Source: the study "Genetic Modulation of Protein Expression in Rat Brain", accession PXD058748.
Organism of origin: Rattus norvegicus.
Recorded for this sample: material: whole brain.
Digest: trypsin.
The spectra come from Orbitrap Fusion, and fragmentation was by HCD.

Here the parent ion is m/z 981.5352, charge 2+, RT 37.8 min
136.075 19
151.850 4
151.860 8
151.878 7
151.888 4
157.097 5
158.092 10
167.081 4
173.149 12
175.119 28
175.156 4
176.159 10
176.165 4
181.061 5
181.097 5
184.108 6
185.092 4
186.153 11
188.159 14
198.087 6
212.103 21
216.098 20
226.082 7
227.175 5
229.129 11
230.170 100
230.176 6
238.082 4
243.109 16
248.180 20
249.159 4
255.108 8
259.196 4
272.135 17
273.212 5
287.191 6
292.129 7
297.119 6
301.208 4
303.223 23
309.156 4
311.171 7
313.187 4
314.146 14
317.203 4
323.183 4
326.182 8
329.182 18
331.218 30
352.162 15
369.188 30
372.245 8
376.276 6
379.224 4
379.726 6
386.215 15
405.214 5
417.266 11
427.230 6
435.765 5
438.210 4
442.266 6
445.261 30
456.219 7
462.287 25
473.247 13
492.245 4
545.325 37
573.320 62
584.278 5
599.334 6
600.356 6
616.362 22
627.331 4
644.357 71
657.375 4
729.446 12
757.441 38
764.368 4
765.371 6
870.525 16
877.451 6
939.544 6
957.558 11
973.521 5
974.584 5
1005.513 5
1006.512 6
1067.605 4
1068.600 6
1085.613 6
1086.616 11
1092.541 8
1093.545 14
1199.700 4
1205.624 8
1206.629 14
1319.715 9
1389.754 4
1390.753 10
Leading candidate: [+229.1629]-TNQAILSQLYQSPNR, very strong
Modifications: a TMT 6/10/11-plex tag on the N-terminus
Molecular formula: C82[13C]4H141N24[15N]O27
Calculated monoisotopic mass: 1961.0533 Da
Share of listed intensity explained: 69%
Cleavages seen: 12 of 14
Neutral mass: 1961.056 Da
Order not fixed by the main ion series: Y10-Q11, P13-N14
Matched peaks: 136.075 = immonium Y | 157.097 = int. SP-CO | 158.092 = y1-NH3 | 167.081 = int. SP-H2O | 175.119 = y1 | 184.108 = int. PN-CO | 185.092 = int. SP | 198.087 = int. SQ-H2O | 212.103 = int. PN | 216.098 = int. SQ | 227.175 = int. IL | 230.170 = cleaved tag | 243.109 = int. NQ | 272.135 = y2-NH3 | 292.129 = int. YQ | 303.223 = a1 | 311.171 = int. LSQ-H2O | 313.187 = int. QAI | 314.146 = int. NQA | 329.182 = int. LSQ | 331.218 = b1 | 369.188 = y3-NH3 | 386.215 = y3 | 405.214 = int. QLY | 417.266 = a2 | 427.230 = int. NQAI | 442.266 = int. ILSQ | 445.261 = b2 | 456.219 = y4-NH3 | 473.247 = y4 | 492.245 = int. SQLY | 545.325 = a3 | 573.320 = b3 | 584.278 = y5-NH3 | 616.362 = a4 | 627.331 = b4-NH3 | 644.357 = b4 | 729.446 = a5 | 757.441 = b5 | 764.368 = y6 | 870.525 = b6 | 877.451 = y7 | 939.544 = b7-H2O | 957.558 = b7 | 1005.513 = y8 | 1006.512 = y8 isotope | 1067.605 = b8-H2O | 1085.613 = b8 | 1092.541 = y9 | 1205.624 = y10 | 1389.754 = y12